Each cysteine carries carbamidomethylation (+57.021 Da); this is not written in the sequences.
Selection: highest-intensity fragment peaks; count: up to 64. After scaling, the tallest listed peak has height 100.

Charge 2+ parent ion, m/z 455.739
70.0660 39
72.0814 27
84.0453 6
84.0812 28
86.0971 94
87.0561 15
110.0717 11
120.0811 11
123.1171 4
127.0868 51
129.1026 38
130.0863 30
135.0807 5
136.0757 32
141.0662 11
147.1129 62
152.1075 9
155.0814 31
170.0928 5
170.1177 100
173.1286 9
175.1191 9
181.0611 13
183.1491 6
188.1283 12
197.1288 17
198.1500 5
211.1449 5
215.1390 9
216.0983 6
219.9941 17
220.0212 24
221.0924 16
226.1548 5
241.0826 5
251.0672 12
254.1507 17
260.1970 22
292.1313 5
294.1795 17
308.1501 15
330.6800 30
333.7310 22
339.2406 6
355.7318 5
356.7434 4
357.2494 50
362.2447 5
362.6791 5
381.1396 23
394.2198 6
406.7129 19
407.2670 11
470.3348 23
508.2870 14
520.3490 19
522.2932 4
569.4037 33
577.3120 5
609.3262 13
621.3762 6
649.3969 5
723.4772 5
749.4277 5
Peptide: NM[+15.9949]EIFIK
Chance of being right: 99%
Mods: oxidation on M2
Elemental formula: C41H67N9O12S
Protein match: Proline dehydrogenase 1, mitochondrial (slgA, Q04499)
Residues: 272-278
Protein's organism: Drosophila melanogaster
Residues whose order the peaks leave open: N1-M2
Peaks accounted for: y1 = 147.11 | y2 = 260.20 | y3 = 407.27 | y4 = 520.35 | y5 = 649.40 | y1-H2O = 129.10 | y1-NH3 = 130.09 | a1 = 87.06 | Imm-E-H2O = 84.05 | Imm-K-NH3 = 84.08 | Imm-L/I = 86.10 | Imm-F = 120.08

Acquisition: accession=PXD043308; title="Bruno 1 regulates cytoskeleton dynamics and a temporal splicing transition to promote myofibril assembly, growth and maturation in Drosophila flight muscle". The material is from Drosophila melanogaster. The sample: material: flight muscle. The digest was prepared with trypsin. Instrument: Q Exactive HF, HCD.